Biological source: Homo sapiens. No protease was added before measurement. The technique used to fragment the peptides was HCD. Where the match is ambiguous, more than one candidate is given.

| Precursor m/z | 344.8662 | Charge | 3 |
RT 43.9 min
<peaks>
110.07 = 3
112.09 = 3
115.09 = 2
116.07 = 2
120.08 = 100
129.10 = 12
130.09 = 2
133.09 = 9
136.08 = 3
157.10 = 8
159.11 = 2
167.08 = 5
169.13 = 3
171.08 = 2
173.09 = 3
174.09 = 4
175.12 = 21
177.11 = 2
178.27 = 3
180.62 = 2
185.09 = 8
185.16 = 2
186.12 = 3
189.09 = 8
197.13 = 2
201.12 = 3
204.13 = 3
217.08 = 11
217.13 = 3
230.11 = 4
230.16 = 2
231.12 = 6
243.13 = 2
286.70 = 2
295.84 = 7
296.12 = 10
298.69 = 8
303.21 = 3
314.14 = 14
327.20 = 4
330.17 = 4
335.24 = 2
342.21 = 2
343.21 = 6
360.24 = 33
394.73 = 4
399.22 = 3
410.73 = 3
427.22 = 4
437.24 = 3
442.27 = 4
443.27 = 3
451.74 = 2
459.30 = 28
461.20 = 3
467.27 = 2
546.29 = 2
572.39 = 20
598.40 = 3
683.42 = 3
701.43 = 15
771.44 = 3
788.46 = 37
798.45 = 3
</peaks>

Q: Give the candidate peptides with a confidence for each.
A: FPSEIVGKR (confidence 99%)

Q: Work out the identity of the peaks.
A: immonium R-NH3 at 112.09 | immonium F at 120.08 | int VG-CO at 129.10 | int VG at 157.10 | int PS-H2O at 167.08 | y1 at 175.12 | y3²⁺ at 180.62 | int PS at 185.09 | int GK at 186.12 | int SE-CO at 189.09 | int SE at 217.08 | a2 at 217.13 | y4²⁺ at 230.16 | int EI at 243.13 | y5²⁺ at 286.70 | y8³⁺ at 295.84 | int PSE-H2O at 296.12 | y2 at 303.21 | int PSE at 314.14 | int SEI at 330.17 | y6-H2O²⁺ at 342.21 | y3-NH3 at 343.21 | y3 at 360.24 | y7²⁺ at 394.73 | int EIVG at 399.22 | int PSEI at 427.22 | y4-NH3 at 442.27 | y4 at 459.30 | b4 at 461.20 | y5 at 572.39 | y6-H2O at 683.42 | y6 at 701.43 | y7 at 788.46